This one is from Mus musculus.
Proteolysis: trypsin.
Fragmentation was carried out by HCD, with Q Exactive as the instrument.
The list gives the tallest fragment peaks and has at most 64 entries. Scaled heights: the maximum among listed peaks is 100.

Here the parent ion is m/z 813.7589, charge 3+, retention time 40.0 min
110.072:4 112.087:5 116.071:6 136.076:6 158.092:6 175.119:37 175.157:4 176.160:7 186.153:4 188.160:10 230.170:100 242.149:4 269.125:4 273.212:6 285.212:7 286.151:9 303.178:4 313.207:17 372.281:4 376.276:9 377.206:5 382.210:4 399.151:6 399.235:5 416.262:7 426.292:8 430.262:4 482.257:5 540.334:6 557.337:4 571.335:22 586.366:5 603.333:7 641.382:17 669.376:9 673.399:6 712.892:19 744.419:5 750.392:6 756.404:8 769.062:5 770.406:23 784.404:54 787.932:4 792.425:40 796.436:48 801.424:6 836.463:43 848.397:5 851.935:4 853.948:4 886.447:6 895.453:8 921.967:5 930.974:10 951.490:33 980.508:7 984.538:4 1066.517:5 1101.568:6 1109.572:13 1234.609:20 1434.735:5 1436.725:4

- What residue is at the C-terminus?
  Arginine, symbol R.

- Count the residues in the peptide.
  17 residues.

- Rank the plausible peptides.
  [TMT6plex]-M[Oxidation]LNEDK[TMT6plex]PADDYSAVLQR
Match confidence: almost certain

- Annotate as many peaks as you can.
  112.087 [imm(R-17)] | 136.076 [imm(Y)] | 158.092 [y1-17] | 175.119 [y1] | 230.170 [whole tag] | 286.151 [y2-17] | 303.178 [y2] | 377.206 [b1] | 399.151 [internal-PADD] | 399.235 [y3-17] | 416.262 [y3] | 426.292 [b2-64] | 540.334 [b3-64] | 586.366 [y5] | 603.333 [b6^2+] | 641.382 [internal-DK[TMT6plex]PA] | 669.376 [b4-64] | 673.399 [y6] | 784.404 [b5-64] | 792.425 [prec-64^3+] | 796.436 [y12^2+] | 836.463 [y7] | 848.397 [b5] | 853.948 [y13^2+] | 951.490 [y8] | 1066.517 [y9] | 1234.609 [y11]

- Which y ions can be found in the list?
  y1, y2, y3, y5, y6, y7, y8, y9, y11, y12 and y13.

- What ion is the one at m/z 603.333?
  Peak at m/z 603.333, assigned b6^2+: the first 6 residues (MLNEDK), charge 2+.